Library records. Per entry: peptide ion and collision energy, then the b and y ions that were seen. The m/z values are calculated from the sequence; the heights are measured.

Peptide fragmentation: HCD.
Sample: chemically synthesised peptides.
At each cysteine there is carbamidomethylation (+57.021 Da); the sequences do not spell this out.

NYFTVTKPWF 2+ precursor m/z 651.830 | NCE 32
166.09	270	y1
278.11	509	b2
352.17	140	y2
425.18	500	b3
449.22	999	y3
513.28	30	y8(2+)
526.23	50	b4
577.31	330	y4
678.36	330	y5
777.43	240	y6
878.48	390	y7
1025.55	260	y8
1137.57	20	b9

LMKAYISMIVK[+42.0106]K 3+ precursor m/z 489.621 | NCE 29
147.11	130	y1
245.13	120	b2
265.19	110	y4(2+)
304.17	20	b5(2+)
317.22	569	y2
330.71	50	y5(2+)
374.23	30	y6(2+)
404.23	30	b7(2+)
416.29	999	y3
444.26	60	b4
529.37	969	y4
607.33	390	b5
611.87	160	y10(2+)
660.41	470	y5
677.39	130	y11(2+)
720.41	180	b6
747.44	699	y6
807.44	280	b7
860.53	20	y7
938.48	160	b8
1023.59	20	y8
1094.63	60	y9

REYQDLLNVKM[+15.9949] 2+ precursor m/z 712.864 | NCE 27
166.05	240	y1
286.15	20	b2
294.15	579	y2
346.65	20	b5(2+)
393.22	140	y3
403.20	50	b6(2+)
459.74	130	b7(2+)
507.26	140	y4
516.76	80	b8(2+)
566.29	150	b9(2+)
577.27	60	b4
620.34	50	y5
630.34	20	b10(2+)
692.30	390	b5
733.43	160	y6
805.38	350	b6
848.45	20	y7
918.47	500	b7
1032.51	709	b8
1131.58	999	b9
1259.67	150	b10

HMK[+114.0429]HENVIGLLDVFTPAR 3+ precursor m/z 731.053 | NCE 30
175.12	90	y1
269.11	100	b2
343.21	120	y3
389.18	50	b5(2+)
444.26	170	y4
446.20	490	b6(2+)
495.73	999	b7(2+)
552.27	420	b8(2+)
580.79	619	b9(2+)
591.32	470	y5
637.33	679	b10(2+)
648.30	50	b4
690.39	330	y6
693.87	170	b11(2+)
751.38	160	b12(2+)
777.35	60	b5
800.92	60	b13(2+)
805.42	839	y7
874.45	40	b14(2+)
891.39	60	b6
918.50	490	y8
990.46	110	b7
1031.59	150	y9
1088.61	879	y10
1103.54	80	b8
1160.56	40	b9
1201.69	260	y11
1273.65	40	b10